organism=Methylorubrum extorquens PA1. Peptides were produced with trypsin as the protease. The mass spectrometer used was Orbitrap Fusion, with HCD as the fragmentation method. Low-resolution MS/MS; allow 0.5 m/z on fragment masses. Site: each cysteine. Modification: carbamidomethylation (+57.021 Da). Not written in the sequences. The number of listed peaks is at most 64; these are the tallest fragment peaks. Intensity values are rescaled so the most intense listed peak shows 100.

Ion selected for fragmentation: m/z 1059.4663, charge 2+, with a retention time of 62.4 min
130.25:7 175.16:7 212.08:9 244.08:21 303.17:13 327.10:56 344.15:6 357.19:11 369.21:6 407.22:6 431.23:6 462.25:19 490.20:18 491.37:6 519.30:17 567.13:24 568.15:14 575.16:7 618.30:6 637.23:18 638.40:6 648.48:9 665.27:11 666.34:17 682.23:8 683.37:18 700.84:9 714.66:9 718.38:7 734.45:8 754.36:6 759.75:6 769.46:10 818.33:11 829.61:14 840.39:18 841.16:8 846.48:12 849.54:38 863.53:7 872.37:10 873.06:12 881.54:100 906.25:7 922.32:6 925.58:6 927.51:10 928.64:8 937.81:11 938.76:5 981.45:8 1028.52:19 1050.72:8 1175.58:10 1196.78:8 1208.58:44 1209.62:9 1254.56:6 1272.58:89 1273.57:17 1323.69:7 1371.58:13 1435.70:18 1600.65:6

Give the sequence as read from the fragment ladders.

Precursor neutral mass is 2116.918 Da (m/z 1059.4663, charge state 2+).

y ions in order from the C-terminus, measured from water plus a proton (19.018):
y1 175.16: +156.14 = R
y2 303.17: +128.01 = K/Q
y4 519.30: +216.13 = a gap, perhaps D + T, or E + S
y5 682.23: +162.93 = Y
y6 769.46: +87.23 = S
y7 840.39: +70.93 = A
y8 927.51: +87.12 = S
y9 1028.52: +101.01 = T
y10 1175.58: +147.06 = tentatively F, or M(+15.99)
y11 1272.58: +97.00 = P
y12 1435.70: +163.12 = Y
Taking the last y ion from MH+ leaves 682.23 = residues left unassigned

The b series goes from the N-terminus, and its starting value is a proton (1.007):
b2 244.08: +243.07 = a gap, perhaps D + K/Q, or E + N, or G + W, or R + S
b3 357.19: +113.11 = L/I
b? 683.37: +326.18 = tentatively Y + Y
b? 846.48: +163.11 = Y

What the steps support is <gap 243.07>L<gap 326.18>YP<gap 147.06>TSASY<gap 216.13>(K/Q)R; they leave the rest open. L stands for leucine or isoleucine, which have the same mass.

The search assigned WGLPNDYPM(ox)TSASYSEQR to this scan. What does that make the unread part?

243.07 = WG (calculated 243.101)
326.18 = PND (calculated 326.123)
147.06 = M(ox) (calculated 147.035)
216.13 = SE (calculated 216.075)
Peptide mass: 2116.916 Da (calculated).

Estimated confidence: 99%
Fragment annotation:
175.16	y1
303.17	y2
519.30	y4
682.23	y5
769.46	y6
840.39	y7
927.51	y8
1028.52	y9
1175.58	y10
1272.58	y11
1435.70	y12
718.38	y12^2
881.54	y15^2
937.81	y16^2
244.08	b2
357.19	b3
683.37	b6
846.48	b7
1254.56	y11-18
872.37	y15-18^2
666.34	b6-17
925.58	b8-18
818.33	a7
665.27	y5-17 or b6-18
1050.72	p-18^2
1273.57	y11 M+1